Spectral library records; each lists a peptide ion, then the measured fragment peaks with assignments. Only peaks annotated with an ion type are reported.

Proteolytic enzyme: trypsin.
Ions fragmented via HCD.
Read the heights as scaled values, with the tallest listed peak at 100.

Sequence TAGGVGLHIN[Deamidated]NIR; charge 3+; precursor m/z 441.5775
110.071 ... 8 [imm H]
145.097 ... 100 [a2]
173.092 ... 37 [b2]
175.118 ... 21 [y1]
214.119 ... 6 [int GGV]
223.154 ... 6 [int LH-CO]
251.149 ... 8 [int LH]
271.140 ... 15 [int GGVG]
288.203 ... 6 [y2]
308.171 ... 6 [int GLH]
384.212 ... 53 [y6^2]
402.246 ... 43 [y3]
469.264 ... 23 [y8^2]
500.248 ... 4 [y4-NH3]
517.273 ... 62 [y4]
518.798 ... 13 [y9^2]
547.310 ... 12 [y10^2]
575.820 ... 88 [y11^2]
611.340 ... 24 [y12^2]
630.357 ... 58 [y5]
767.415 ... 53 [y6]
880.493 ... 7 [y7]
937.517 ... 20 [y8]
Posterior probability: 98%

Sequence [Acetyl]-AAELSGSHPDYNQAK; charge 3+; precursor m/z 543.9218
101.069 ... 3 [imm Q]
110.071 ... 8 [imm H]
130.085 ... 5 [y1-NH3]
147.112 ... 15 [y1]
157.096 ... 66 [a2]
167.081 ... 21 [b2-H2O]
173.091 ... 6 [int AE-CO]
185.091 ... 60 [b2]
201.086 ... 9 [int AE]
218.149 ... 13 [y2]
286.143 ... 7 [a3]
314.134 ... 35 [b3]
329.181 ... 6 [y3-NH3]
369.151 ... 14 [int SGSH]
418.206 ... 12 [y7^2]
486.734 ... 16 [y8^2]
514.249 ... 8 [b5]
558.758 ... 21 [y10^2]
593.265 ... 14 [y11-H2O^2]
602.274 ... 77 [y11^2]
623.318 ... 13 [y5]
649.811 ... 8 [y12-H2O^2]
658.816 ... 56 [y12^2]
714.330 ... 23 [y13-H2O^2]
714.834 ... 30 [y13-NH3^2]
723.338 ... 59 [y13^2]
738.341 ... 9 [y6]
758.856 ... 25 [y14^2]
835.393 ... 100 [y7]
972.455 ... 14 [y8]
1203.549 ... 12 [y11]
Posterior probability: 85%